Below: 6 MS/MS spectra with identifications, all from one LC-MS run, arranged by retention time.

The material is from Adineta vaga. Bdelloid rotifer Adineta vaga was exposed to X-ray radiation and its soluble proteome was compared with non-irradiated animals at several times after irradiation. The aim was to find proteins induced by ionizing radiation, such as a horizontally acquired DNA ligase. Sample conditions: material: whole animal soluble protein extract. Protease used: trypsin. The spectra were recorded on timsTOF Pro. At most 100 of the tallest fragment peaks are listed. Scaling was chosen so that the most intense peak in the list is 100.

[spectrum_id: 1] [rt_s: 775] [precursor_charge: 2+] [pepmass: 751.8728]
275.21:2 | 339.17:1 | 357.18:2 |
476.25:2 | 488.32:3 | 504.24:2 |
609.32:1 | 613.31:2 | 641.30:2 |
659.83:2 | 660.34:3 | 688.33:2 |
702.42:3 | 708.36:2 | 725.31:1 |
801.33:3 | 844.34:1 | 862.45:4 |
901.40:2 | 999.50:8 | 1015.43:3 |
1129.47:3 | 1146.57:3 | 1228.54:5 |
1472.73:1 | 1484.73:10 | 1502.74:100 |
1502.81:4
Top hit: SPTAFHC[Carbamidomethyl]VDNVKK (99%)
Intensity explained: 86% | Residues the ladder does not order: V8-D9
Labelled peaks:
- 275.21: y2
- 488.32: y4
- 702.42: y6
- 862.45: y7
- 999.50: y8
- 1146.57: y9
- 609.32: y10^2+
- 659.83: y11^2+
- 708.36: y12^2+
- 357.18: b4
- 504.24: b5
- 641.30: b6
- 801.33: b7
- 1015.43: b9
- 1129.47: b10
- 1228.54: b11
- 339.17: b4-H2O
- 613.31: a6
- 1502.74: parent

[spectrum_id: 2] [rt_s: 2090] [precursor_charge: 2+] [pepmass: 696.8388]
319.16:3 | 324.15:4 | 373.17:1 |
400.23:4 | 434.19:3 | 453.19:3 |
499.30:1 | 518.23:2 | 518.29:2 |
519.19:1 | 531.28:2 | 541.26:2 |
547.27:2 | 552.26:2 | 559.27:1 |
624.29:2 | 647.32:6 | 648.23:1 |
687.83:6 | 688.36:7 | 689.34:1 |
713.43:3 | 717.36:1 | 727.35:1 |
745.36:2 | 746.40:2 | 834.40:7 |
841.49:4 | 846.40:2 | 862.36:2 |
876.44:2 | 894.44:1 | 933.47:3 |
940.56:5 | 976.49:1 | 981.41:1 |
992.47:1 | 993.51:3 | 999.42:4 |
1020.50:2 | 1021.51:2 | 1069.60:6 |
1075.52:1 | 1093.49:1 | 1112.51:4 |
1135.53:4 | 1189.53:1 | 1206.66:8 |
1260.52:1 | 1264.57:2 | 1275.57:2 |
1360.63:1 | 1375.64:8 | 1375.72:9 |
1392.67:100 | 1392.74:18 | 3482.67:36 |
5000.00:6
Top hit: KEDSVWTLDDGK (90%)
Intensity explained: 46% | Residues the ladder does not order: G11-K12
Labelled peaks:
- 319.16: y3
- 434.19: y4
- 547.27: y5
- 834.40: y7
- 933.47: y8
- 1020.50: y9
- 1135.53: y10
- 1264.57: y11
- 373.17: b3
- 559.27: b5
- 745.36: b6
- 846.40: b7
- 1189.53: b10
- 541.26: b5-H2O
- 531.28: a5
- 717.36: a6
- 687.83: parent-H2O^2+
- 1392.67: parent
- 1021.51: y9 isotope

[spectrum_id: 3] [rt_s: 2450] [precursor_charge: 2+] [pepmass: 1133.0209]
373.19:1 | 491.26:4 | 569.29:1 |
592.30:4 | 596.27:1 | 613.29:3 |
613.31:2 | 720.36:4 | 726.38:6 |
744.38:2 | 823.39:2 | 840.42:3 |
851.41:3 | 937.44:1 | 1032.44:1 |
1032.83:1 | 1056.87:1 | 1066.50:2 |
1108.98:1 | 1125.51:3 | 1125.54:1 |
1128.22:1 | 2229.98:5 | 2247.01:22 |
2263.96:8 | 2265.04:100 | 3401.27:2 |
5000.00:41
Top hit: QNQLELNNMNSQMQTTQSR (90%)
Intensity explained: 58% | Residues the ladder does not order: Q1-E5, N8-N10, S11-Q12, T16-R19
Labelled peaks:
- 491.26: y4
- 592.30: y5
- 720.36: y6
- 851.41: y7
- 1066.50: y9
- 613.29: b5
- 726.38: b6
- 840.42: b7
- 596.27: b5-NH3
- 823.39: b7-NH3
- 937.44: b8-NH3
- 2265.04: parent

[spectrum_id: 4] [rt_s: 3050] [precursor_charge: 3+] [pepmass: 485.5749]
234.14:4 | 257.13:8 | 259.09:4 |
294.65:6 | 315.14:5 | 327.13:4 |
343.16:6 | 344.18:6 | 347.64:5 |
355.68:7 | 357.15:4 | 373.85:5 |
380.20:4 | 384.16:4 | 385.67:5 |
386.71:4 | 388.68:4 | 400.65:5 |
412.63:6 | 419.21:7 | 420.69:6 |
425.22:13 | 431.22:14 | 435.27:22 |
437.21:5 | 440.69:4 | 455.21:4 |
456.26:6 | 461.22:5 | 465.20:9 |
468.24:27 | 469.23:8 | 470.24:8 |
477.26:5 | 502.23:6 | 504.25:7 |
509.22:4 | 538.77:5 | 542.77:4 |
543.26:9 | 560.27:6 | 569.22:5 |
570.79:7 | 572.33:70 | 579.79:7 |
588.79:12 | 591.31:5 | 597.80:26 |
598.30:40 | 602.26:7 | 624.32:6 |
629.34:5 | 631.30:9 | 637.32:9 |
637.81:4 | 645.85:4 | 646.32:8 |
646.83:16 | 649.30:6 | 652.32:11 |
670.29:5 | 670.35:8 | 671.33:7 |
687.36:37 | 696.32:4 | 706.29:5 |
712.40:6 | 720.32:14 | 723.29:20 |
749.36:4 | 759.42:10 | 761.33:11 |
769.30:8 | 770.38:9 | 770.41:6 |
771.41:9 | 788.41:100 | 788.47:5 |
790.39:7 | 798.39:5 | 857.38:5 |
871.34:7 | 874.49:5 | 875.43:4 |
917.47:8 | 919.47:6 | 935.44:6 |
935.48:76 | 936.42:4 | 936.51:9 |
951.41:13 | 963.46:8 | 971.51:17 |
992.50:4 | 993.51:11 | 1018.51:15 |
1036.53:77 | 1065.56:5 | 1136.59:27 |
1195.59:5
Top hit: YPGTTFTDHIFR (99%)
Intensity explained: 47% | Residues the ladder does not order: G3-T4, I10-R12
Labelled peaks:
- 435.27: y3
- 572.33: y4
- 687.36: y5
- 344.18: y5^2+
- 788.41: y6
- 935.48: y7
- 468.24: y7^2+
- 1036.53: y8
- 597.80: y10^2+
- 431.22: y11^3+
- 770.41: y6-H2O
- 917.47: y7-H2O
- 1018.51: y8-H2O
- 588.79: y10-H2O^2+
- 637.32: y11-H2O^2+
- 637.81: y11-NH3^2+
- 502.23: b5-H2O
- 649.30: b6-H2O
- 465.20: int. TFTD

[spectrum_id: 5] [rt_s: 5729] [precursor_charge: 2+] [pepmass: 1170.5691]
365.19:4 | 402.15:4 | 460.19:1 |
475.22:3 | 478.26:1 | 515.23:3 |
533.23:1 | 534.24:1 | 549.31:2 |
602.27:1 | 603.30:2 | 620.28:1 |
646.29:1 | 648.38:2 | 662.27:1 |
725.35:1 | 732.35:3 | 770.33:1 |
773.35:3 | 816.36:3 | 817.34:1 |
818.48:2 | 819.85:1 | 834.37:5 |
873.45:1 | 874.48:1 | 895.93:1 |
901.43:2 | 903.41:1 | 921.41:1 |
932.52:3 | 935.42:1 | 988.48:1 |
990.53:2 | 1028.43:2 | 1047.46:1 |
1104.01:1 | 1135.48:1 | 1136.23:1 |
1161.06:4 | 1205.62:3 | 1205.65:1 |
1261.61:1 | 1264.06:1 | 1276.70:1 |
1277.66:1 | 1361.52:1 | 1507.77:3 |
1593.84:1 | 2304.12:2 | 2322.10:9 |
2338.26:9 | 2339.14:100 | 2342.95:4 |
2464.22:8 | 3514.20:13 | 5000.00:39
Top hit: C[Carbamidomethyl]ASTISDVTEAC[Carbamidomethyl]LNGLVALMSK (90%)
Intensity explained: 14% | Residues the ladder does not order: C1-I5, D7-V8, C12-L13, G15-L16, M20-K22
Labelled peaks:
- 365.19: y3
- 478.26: y4
- 549.31: y5
- 648.38: y6
- 818.48: y8
- 932.52: y9
- 1205.65: y11
- 1276.70: y12
- 533.23: b5
- 620.28: b6
- 834.37: b8
- 935.42: b9
- 1135.48: b11
- 895.93: y17-NH3^2+
- 402.15: b4-H2O
- 515.23: b5-H2O
- 602.27: b6-H2O
- 816.36: b8-H2O

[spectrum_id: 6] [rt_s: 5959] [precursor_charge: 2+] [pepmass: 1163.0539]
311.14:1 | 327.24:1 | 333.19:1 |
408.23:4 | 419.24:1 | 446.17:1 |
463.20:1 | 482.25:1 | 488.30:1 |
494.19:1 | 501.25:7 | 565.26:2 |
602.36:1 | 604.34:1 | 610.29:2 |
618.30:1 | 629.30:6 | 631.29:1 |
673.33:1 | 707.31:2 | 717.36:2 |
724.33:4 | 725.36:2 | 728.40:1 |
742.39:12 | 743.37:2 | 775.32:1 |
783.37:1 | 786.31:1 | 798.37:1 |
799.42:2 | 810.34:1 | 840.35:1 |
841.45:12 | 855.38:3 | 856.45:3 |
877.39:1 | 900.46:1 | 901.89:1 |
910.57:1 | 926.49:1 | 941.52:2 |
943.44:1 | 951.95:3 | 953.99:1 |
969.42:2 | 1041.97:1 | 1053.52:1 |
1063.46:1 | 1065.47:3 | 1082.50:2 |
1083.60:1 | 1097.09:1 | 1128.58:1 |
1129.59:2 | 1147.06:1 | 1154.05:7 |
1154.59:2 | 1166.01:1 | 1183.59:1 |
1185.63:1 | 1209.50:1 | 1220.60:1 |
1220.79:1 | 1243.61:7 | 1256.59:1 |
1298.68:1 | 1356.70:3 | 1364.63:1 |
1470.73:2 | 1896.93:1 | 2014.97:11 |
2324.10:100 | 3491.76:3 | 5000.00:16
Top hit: FYLGENMNIDGMVVLQYYR (99%)
Intensity explained: 32% | Residues the ladder does not order: F1-Y2, L3-E5, G11-V13, Y17-R19
Labelled peaks:
- 501.25: y3
- 629.30: y4
- 742.39: y5
- 841.45: y6
- 1128.58: y9
- 1243.61: y10
- 1356.70: y11
- 1470.73: y12
- 2014.97: y17
- 311.14: b2
- 610.29: b5
- 724.33: b6
- 855.38: b7
- 969.42: b8
- 1082.50: b9
- 725.36: y5-NH3
- 707.31: b6-NH3
- 1065.47: b9-NH3
- 1154.05: parent-H2O^2+